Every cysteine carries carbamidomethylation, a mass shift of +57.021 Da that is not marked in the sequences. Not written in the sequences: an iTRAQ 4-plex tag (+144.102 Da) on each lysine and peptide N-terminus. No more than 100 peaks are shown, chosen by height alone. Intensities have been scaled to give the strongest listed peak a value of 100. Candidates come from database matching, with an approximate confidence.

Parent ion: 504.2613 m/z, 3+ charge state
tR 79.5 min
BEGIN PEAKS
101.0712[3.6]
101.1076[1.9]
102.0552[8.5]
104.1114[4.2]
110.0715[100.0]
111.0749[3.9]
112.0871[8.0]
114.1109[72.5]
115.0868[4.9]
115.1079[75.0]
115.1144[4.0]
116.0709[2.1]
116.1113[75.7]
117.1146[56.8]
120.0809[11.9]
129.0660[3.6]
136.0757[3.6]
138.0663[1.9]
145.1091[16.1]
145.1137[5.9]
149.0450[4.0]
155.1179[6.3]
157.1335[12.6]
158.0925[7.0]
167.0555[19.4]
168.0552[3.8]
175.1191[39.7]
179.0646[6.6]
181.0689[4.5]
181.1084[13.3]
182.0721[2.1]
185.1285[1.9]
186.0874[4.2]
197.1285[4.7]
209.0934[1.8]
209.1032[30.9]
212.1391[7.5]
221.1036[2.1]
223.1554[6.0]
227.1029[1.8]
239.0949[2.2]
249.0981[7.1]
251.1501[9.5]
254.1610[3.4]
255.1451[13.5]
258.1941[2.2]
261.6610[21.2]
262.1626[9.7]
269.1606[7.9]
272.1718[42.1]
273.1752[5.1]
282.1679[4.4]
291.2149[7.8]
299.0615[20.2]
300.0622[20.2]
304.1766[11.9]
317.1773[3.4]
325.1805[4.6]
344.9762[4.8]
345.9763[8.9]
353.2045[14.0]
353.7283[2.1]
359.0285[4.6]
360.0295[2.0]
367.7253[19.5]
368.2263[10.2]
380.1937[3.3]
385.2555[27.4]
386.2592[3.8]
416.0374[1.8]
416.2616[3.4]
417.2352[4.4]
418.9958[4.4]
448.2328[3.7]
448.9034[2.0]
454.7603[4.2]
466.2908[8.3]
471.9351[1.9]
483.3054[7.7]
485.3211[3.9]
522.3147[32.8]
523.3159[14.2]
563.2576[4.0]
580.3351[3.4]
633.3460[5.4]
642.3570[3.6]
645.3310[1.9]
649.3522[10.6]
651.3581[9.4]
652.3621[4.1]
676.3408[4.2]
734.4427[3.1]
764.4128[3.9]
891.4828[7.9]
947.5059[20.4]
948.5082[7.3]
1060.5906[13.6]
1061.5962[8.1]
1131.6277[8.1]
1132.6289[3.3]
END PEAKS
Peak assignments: 175.1191 [y1 +R], 272.1718 [y2 +P], 385.2555 [y3 +L], 522.3147 [y4 +H], 261.6610 [y4++], 651.3581 [y5 +E], 282.1679 [b1 +H], 353.2045 [b2 +A], 466.2908 [b3 +L], 580.3351 [b5 +GG], 158.0925 [y1-NH3], 254.1610 [y2-H2O], 255.1451 [y2-NH3], 633.3460 [y5-H2O], 317.1773 [y5-H2O++], 417.2352 [y7-H3PO4++], 947.5059 [y9-H3PO4], 1060.5906 [y10-H3PO4], 1131.6277 [y11-H3PO4], 649.3522 [b6-H3PO4], 325.1805 [b6-H3PO4++], 891.4828 [b8-H3PO4], 157.1335 [AL-CO internal], 185.1285 [AL internal], 223.1554 [HL-CO internal], 251.1501 [HL internal], 380.1937 [LEH internal], 102.0552 [Imm-E], 110.0715 [Imm-H], 112.0871 [Imm-R-NH3], 145.1091 [cleaved tag], 114.1109 [reporter ion], 115.1079 [reporter ion], 115.1144 [reporter ion], 116.1113 [reporter ion], 117.1146 [reporter ion], 111.0749 [Imm-H isotope], 262.1626 [y4++ isotope], 273.1752 [y2 isotope], 386.2592 [y3 isotope], 523.3159 [y4 isotope], 652.3621 [y5 isotope], 948.5082 [y9-H3PO4 isotope], 1061.5962 [y10-H3PO4 isotope], 1132.6289 [y11-H3PO4 isotope]
Top candidate: HALGGS[+79.9663]LEHLPR (99%)
PTMs: phosphorylation on S6
Theoretical neutral mass: 1509.7575 Da
Precursor mass error: +3.0 ppm
Bond coverage: 9 of 11
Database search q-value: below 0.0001
Source protein: Coiled-coil domain-containing protein 85A (Ccdc85a, Q5SP85)
Location: 337-348
Order not fixed by the main ion series: S6-L7

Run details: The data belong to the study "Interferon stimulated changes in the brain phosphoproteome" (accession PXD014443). The sample was taken from Mus musculus. Recorded for this sample: material: primary astrocytes; extract: singly phosphorylated peptides; fraction: 2. Digested with trypsin. Mass spectrometer used: Q Exactive.